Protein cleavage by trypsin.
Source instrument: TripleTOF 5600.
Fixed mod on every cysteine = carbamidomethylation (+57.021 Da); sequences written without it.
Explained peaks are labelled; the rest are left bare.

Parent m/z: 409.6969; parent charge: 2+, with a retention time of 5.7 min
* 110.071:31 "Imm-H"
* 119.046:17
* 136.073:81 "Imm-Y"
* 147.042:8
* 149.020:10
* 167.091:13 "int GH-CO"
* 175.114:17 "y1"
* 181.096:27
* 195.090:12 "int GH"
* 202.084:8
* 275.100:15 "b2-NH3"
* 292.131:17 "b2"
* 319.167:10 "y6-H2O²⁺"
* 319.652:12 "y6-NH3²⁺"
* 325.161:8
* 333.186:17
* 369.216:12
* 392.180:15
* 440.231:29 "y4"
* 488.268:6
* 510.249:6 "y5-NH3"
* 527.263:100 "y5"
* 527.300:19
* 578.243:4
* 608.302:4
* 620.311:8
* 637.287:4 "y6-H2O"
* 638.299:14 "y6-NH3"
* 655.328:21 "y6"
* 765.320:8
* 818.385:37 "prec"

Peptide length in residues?
A total of 7 residues.

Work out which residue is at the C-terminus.
Arginine, symbol R.

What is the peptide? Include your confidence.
{"YQSAGHR": 0.99}

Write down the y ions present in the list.
y1, y4, y5 and y6.

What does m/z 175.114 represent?
m/z 175.114: y1, the last residue (R), charge 1+.

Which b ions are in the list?
b2.